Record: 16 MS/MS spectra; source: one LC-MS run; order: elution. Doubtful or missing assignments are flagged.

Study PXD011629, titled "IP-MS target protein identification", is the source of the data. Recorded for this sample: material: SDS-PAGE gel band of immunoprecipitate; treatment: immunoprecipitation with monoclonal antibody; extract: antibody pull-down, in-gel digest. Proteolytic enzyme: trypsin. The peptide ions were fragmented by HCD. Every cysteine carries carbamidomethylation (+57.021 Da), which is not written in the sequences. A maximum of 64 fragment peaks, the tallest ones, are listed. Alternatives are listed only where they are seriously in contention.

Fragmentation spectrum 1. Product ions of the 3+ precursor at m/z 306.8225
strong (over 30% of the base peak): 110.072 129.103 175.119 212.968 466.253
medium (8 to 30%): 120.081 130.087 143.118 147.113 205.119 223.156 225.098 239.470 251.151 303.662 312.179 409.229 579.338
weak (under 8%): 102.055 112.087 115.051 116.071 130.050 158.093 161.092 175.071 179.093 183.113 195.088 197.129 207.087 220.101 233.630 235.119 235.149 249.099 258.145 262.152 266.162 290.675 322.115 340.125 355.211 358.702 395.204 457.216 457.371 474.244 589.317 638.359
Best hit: DSHLGPHR (prob. 0.99)
Precursor mass error: -1.2 ppm; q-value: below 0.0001; Order taken from the database: D1-S2
Marked peaks:
mz,ion
110.072,imm H
112.087,imm R-NH3
158.093,y_1-NH3
175.071,a_2
175.119,y_1
205.119,y_3 2+
207.087,int SH-H2O
223.156,int HL-CO
225.098,int SH
233.630,y_4 2+
235.119,int PH
239.470,y_6 3+
251.151,int HL
312.179,y_2
322.115,b_3-H2O
340.125,b_3
358.702,y_6 2+
395.204,int SHLG
409.229,y_3
466.253,y_4
579.338,y_5

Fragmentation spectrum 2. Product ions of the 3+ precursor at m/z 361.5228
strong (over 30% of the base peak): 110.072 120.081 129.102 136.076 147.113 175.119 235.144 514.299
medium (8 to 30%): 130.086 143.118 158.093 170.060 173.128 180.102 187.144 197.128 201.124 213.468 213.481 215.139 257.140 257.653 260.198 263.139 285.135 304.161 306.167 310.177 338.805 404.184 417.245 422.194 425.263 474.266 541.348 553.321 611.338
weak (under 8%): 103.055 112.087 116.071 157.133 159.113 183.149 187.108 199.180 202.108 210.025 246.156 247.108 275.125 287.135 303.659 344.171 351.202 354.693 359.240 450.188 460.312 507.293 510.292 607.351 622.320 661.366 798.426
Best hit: FHHFPIER (prob. 0.99)
Precursor mass error: +0.8 ppm; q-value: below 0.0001; Order taken from the database: F1-H2
Marked peaks:
mz,ion
110.072,imm H
112.087,imm R-NH3
120.081,imm F
158.093,y_1-NH3
175.119,y_1
257.140,a_2
257.653,y_4 2+
285.135,b_2
287.135,y_2-NH3
304.161,y_2
404.184,b_3-H2O
417.245,y_3
422.194,b_3
514.299,y_4
661.366,y_5
798.426,y_6

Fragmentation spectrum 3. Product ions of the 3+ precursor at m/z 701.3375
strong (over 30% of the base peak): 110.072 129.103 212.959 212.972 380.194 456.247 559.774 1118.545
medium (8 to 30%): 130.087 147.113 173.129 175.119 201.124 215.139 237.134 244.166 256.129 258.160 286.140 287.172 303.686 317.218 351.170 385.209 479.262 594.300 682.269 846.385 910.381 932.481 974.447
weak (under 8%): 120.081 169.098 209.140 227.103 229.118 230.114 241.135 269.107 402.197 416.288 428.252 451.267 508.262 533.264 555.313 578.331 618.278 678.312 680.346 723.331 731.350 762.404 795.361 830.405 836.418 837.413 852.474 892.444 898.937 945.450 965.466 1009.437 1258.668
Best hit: LEHVVEEEKVDISEDGM(ox)K (prob. 0.99)
Precursor mass error: +1.0 ppm; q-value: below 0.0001; Order taken from the database: L1-H3, S13-D15, G16-M17
Marked peaks:
mz,ion
110.072,imm H
129.103,y_1-H2O
130.087,y_1-NH3
147.113,y_1
215.139,a_2
287.172,y_3-CH4SO
351.170,y_3
380.194,b_3
402.197,y_4-CH4SO
451.267,a_4
479.262,b_4
578.331,b_5
618.278,y_6-CH4SO
682.269,y_6
795.361,y_7
836.418,b_7
846.385,y_8-CH4SO
910.381,y_8
945.450,y_9-CH4SO
965.466,b_8
1009.437,y_9

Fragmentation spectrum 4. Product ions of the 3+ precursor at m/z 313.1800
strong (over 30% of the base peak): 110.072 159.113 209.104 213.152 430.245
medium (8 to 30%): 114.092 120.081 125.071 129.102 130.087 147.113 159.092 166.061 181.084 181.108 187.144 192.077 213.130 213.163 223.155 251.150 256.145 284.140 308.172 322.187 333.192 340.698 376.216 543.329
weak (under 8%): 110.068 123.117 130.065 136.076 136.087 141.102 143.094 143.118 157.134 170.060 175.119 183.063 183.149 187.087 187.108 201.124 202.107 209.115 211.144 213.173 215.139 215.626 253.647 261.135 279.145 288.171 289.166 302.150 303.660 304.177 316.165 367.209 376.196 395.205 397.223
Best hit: SVAHLPWK (prob. 0.99)
Precursor mass error: +0.0 ppm; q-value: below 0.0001; Order taken from the database: S1-V2
Marked peaks:
mz,ion
110.072,imm H
129.102,y_1-H2O
130.087,y_1-NH3
147.113,y_1
159.092,imm W
159.113,a_2
181.108,int AH-CO
183.149,int LP-CO
187.108,b_2
209.104,int AH
211.144,int LP
215.626,y_3 2+
223.155,int HL-CO
251.150,int HL
256.145,int PW-CO
284.140,int PW
308.172,int VAH
316.165,y_2-NH3
322.187,int AHL
333.192,y_2
340.698,y_5 2+
367.209,a_4
376.216,y_6 2+
395.205,b_4
397.223,int LPW
430.245,y_3
543.329,y_4

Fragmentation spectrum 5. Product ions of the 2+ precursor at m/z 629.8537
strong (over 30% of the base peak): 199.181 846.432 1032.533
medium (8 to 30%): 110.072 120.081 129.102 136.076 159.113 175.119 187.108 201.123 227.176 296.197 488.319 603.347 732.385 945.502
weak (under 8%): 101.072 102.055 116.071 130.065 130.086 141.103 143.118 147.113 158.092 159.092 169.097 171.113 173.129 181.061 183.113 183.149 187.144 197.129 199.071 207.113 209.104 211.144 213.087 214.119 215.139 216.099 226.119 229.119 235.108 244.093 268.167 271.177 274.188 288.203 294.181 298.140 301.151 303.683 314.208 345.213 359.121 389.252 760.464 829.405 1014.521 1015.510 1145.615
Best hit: IISVNEDVTLR (prob. 0.99)
Precursor mass error: -0.0 ppm; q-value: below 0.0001; Order taken from the database: none
Marked peaks:
mz,ion
102.055,imm E
158.092,y_1-NH3
159.113,int SV-CO
169.097,int SV-H2O
173.129,int IS-CO
175.119,y_1
183.113,int IS-H2O
187.108,int SV
187.144,int TL-CO
197.129,int TL-H2O
199.181,a_2
201.123,int IS
214.119,int VN
215.139,int TL
216.099,int NE-CO
227.176,b_2
244.093,int NE
271.177,y_2-NH3
288.203,y_2
296.197,b_3-H2O
301.151,int SVN
314.208,b_3
359.121,int NED
389.252,y_3
488.319,y_4
603.347,y_5
732.385,y_6
829.405,y_7-NH3
846.432,y_7
945.502,y_8
1014.521,y_9-H2O
1015.510,y_9-NH3
1032.533,y_9
1145.615,y_10

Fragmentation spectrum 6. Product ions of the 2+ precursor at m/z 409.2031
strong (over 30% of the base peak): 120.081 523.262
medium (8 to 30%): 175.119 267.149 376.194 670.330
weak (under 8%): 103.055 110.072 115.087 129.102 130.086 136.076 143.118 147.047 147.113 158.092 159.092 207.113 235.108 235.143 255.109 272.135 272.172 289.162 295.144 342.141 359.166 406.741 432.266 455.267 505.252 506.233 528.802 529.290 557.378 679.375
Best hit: FFGFGSR (prob. 0.75) or FFFGGSR (prob. 0.05)
Marked peaks for the leading candidate:
mz,ion
120.081,imm F
158.092,y_1-NH3
175.119,y_1
267.149,a_2
295.144,b_2
505.252,y_5-H2O
506.233,y_5-NH3
523.262,y_5
670.330,y_6

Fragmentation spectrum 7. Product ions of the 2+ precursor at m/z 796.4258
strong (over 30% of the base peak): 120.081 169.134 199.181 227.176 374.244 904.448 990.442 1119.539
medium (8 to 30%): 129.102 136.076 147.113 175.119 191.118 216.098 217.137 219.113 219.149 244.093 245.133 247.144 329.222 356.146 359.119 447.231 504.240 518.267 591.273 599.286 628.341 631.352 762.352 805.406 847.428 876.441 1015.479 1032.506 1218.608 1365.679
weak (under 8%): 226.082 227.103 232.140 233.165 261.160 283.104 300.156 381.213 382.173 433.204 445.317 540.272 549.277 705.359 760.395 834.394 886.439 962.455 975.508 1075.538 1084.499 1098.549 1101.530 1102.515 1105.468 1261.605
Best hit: ILFVSQGSEIASQGR (prob. 0.99)
Precursor mass error: +0.3 ppm; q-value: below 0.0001; Order taken from the database: S12-Q13
Marked peaks:
mz,ion
120.081,imm F
175.119,y_1
199.181,a_2
216.098,int SQ
219.149,int FV-CO
227.176,b_2
232.140,y_2
233.165,int LF-CO
247.144,int FV
261.160,int LF
374.244,b_3
447.231,y_4
518.267,y_5
631.352,y_6
760.395,y_7
847.428,y_8
886.439,y_9-H2O
904.448,y_9
1015.479,y_10-NH3
1032.506,y_10
1101.530,y_11-H2O
1102.515,y_11-NH3
1119.539,y_11
1218.608,y_12
1365.679,y_13
Looks chimeric with: LMNEDPMYSMYAK, charge 2, m/z 796.84; its peaks: y_1 147.113, b_2 245.133, y_3 381.213, y_5 599.286, y_6 762.352, y_8 990.442, y_9 1105.468

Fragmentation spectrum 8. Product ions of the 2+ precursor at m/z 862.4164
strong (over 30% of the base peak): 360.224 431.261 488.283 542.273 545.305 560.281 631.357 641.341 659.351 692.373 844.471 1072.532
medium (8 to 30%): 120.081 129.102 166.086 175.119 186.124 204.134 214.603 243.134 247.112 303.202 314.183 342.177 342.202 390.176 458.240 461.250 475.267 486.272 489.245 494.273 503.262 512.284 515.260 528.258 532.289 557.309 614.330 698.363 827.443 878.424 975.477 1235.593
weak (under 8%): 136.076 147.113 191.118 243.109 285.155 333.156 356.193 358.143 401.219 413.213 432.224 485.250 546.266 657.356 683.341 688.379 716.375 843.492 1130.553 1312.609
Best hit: IEVM(ox)YPPPYLDNEK (prob. 0.90)
Precursor mass error: +0.4 ppm; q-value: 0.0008; Order taken from the database: I1-E2, P8-E13
Marked peaks:
mz,ion
129.102,y_1-H2O
136.076,imm Y
147.113,y_1
243.134,b_2
342.202,b_3
528.258,y_9-NH3 2+
878.424,y_7
975.477,y_8
1072.532,y_9
1235.593,y_10

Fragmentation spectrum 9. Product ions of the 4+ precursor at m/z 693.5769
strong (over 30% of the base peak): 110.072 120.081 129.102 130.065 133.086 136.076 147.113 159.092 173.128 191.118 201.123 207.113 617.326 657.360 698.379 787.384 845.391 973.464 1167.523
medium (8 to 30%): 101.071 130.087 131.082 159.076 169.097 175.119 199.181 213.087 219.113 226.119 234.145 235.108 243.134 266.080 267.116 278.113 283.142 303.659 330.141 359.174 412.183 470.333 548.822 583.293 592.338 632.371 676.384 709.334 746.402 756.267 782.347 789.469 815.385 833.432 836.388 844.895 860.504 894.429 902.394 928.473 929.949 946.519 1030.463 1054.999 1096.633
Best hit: GTGNVSFYSAVDGVHLHTFSCSSVSR (prob. 0.99)
Precursor mass error: +0.6 ppm; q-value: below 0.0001; Order taken from the database: G1-T2, G3-N4, V5-F7, G13-V14, H15-L16, T18-F19, S20-S25
Marked peaks:
mz,ion
110.072,imm H
120.081,imm F
131.082,a_2
136.076,imm Y
159.076,b_2
175.119,y_1
330.141,b_4
412.183,b_5-NH3
709.334,y_12 2+
782.347,y_7
787.384,y_14 2+
836.388,y_15-NH3 2+
844.895,y_15 2+
845.391,y_15 2+ M+1
894.429,y_16 2+
929.949,y_17 2+
973.464,y_18 2+
1030.463,y_9
1054.999,y_19 2+
1167.523,y_10

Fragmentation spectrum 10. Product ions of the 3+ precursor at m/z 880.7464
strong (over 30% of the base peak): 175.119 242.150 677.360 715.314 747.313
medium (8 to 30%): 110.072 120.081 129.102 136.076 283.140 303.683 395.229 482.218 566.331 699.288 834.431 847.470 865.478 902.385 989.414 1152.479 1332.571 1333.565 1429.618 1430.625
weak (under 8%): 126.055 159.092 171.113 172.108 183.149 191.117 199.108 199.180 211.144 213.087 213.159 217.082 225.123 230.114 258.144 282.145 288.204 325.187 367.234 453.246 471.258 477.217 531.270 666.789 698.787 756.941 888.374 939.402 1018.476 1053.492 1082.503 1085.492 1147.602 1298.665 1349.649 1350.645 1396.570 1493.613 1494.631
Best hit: LQTQPPSLPGQPPM(ox)YSGTFDCFR (prob. 0.90)
Precursor mass error: +1.0 ppm; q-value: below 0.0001; Order taken from the database: L1-Q2, T3-Q4, P5-L8, P9-Q11, P13-M14, G17-D20, C21-F22
Marked peaks:
mz,ion
120.081,imm F
136.076,imm Y
175.119,y_1
183.149,int LP-CO
211.144,int LP
225.123,b_2-NH3
230.114,int QT
242.150,b_2
282.145,int PPS
283.140,int PGQ
325.187,b_3-H2O
395.229,int PPSL
453.246,b_4-H2O
471.258,b_4
482.218,y_3
666.789,y_11-CH4SO 2+
698.787,y_11 2+
715.314,y_12-CH4SO 2+
747.313,y_12 2+
847.470,b_8-H2O
865.478,b_8
888.374,y_15 2+
902.385,y_7
989.414,y_8
1053.492,y_19-CH4SO 2+
1085.492,y_19 2+
1147.602,b_11
1152.479,y_9
1332.571,y_11-CH4SO
1333.565,y_11-CH4SO M+1
1396.570,y_11
1429.618,y_12-CH4SO
1430.625,y_12-CH4SO M+1
1493.613,y_12

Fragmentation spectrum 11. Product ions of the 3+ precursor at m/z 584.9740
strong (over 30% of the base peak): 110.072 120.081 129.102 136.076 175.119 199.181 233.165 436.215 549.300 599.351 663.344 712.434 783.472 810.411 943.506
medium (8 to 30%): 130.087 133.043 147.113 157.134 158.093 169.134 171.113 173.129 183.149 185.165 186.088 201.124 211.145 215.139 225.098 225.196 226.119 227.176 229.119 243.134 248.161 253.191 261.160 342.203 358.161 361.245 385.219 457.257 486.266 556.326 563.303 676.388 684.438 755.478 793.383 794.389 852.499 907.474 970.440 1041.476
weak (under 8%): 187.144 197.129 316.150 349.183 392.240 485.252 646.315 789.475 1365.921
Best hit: RLDTLLACFNLSSSR (prob. 0.99)
Precursor mass error: +0.8 ppm; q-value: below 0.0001; Order taken from the database: R1-D3
Marked peaks:
mz,ion
120.081,imm F
133.043,imm C(cam)
158.093,y_1-NH3
173.129,int LS-CO
175.119,y_1
187.144,int TL-CO
197.129,int TL-H2O
199.181,int LL-CO
201.124,int LS
215.139,int TL
227.176,int LL
229.119,int LD
349.183,y_3
385.219,b_3
392.240,b_7 2+
436.215,y_4
486.266,b_4
549.300,y_5
599.351,b_5
646.315,y_6-NH3
663.344,y_6
684.438,a_6
712.434,b_6
755.478,a_7
783.472,b_7
793.383,y_7-NH3
810.411,y_7
943.506,b_8
970.440,y_8
1041.476,y_9

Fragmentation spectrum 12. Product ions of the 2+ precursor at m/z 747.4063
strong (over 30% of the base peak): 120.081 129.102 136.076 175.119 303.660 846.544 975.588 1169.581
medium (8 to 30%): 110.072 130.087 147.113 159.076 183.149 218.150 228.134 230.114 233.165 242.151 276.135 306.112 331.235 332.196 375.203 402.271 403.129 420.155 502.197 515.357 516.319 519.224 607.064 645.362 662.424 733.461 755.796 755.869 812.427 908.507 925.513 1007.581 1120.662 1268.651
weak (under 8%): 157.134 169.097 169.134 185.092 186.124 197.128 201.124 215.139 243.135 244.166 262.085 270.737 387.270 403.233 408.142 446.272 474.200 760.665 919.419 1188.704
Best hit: TGM(ox)NVELAFLAIAK (prob. 0.99)
Precursor mass error: +1.4 ppm; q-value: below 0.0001; Order taken from the database: T1-G2
Marked peaks:
mz,ion
120.081,imm F
129.102,y_1-H2O
130.087,y_1-NH3
147.113,y_1
159.076,b_2
201.124,y_2-NH3
215.139,int EL-CO
218.150,y_2
243.135,int EL
262.085,int M(ox)N
306.112,b_3
331.235,y_3
332.196,int LAF
402.271,y_4
403.129,b_4-NH3
403.233,int AFLA
420.155,b_4
502.197,b_5-NH3
515.357,y_5
519.224,b_5
662.424,y_6
733.461,y_7
846.544,y_8
975.588,y_9
1188.704,y_11

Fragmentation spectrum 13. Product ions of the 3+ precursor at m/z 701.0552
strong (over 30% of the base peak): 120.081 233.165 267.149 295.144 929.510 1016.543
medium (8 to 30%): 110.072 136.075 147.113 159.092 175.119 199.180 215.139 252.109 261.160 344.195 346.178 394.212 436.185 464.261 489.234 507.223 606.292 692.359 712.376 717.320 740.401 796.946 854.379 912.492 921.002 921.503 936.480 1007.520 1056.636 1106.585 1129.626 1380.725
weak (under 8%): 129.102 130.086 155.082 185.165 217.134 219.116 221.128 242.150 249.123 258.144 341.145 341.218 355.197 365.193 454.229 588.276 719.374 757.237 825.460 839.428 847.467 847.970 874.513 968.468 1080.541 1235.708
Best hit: FIFTLVGGHISPLLVACEK (prob. 0.99)
Precursor mass error: -0.2 ppm; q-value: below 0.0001; Order taken from the database: F1-I2, G7-H9, P12-L13, C17-E18
Marked peaks:
mz,ion
110.072,imm H
120.081,imm F
129.102,y_1-H2O
130.086,y_1-NH3
147.113,y_1
215.139,int TL
221.128,int FT-CO
233.165,a_2
249.123,int FT
252.109,int GGH
258.144,y_2-H2O
261.160,b_2
365.193,int GGHI
436.185,y_3
507.223,y_4
588.276,y_5-H2O
606.292,y_5
719.374,y_6
740.401,y_14 2+
796.946,y_15 2+
847.467,y_16 2+
847.970,y_16 2+ M+1
912.492,y_8-NH3
921.002,y_17 2+
921.503,y_17 2+ M+1
929.510,y_8
1016.543,y_9
1129.626,y_10
1380.725,y_13

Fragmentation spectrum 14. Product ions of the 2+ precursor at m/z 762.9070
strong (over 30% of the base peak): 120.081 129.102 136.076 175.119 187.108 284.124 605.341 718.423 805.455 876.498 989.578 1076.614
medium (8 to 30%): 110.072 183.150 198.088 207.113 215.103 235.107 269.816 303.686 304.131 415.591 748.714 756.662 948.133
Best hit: DVSFSLASLPVSFR (prob. 0.99)
Precursor mass error: +0.7 ppm; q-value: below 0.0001; Order taken from the database: D1-V2, S3-F4, P10-F13
Marked peaks:
mz,ion
120.081,imm F
175.119,y_1
187.108,a_2
207.113,int SF-CO
215.103,b_2
235.107,int SF
284.124,b_3-H2O
605.341,y_5
718.423,y_6
805.455,y_7
876.498,y_8
989.578,y_9
1076.614,y_10

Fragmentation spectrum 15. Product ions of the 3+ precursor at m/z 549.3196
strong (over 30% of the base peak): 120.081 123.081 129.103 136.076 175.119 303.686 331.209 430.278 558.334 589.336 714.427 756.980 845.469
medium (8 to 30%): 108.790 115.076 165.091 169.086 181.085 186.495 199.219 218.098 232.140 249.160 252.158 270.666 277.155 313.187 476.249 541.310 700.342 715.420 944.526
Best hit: YLAQIIVMGVQVVGR (prob. 0.99)
Precursor mass error: -0.9 ppm; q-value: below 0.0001; Order taken from the database: Y1-L2, A3-Q4, I6-V7, G9-V10
Marked peaks:
mz,ion
136.076,imm Y
175.119,y_1
232.140,y_2
249.160,a_2
277.155,b_2
313.187,int LAQ
331.209,y_3
430.278,y_4
476.249,b_4
541.310,y_5-NH3
558.334,y_5
589.336,b_5
714.427,y_7
845.469,y_8

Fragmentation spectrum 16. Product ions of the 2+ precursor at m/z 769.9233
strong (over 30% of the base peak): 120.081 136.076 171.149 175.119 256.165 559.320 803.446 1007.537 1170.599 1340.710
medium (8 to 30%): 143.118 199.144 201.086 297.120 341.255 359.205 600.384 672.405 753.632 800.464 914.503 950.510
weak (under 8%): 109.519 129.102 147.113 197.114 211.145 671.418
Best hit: VVGLYGFMLSISPR (prob. 0.99)
Precursor mass error: -0.4 ppm; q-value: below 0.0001; Order taken from the database: S10-I11, S12-P13
Marked peaks:
mz,ion
120.081,imm F
136.076,imm Y
171.149,a_2
175.119,y_1
199.144,b_2
256.165,b_3
359.205,y_3
559.320,y_5
672.405,y_6
803.446,y_7
950.510,y_8
1007.537,y_9
1170.599,y_10
1340.710,y_12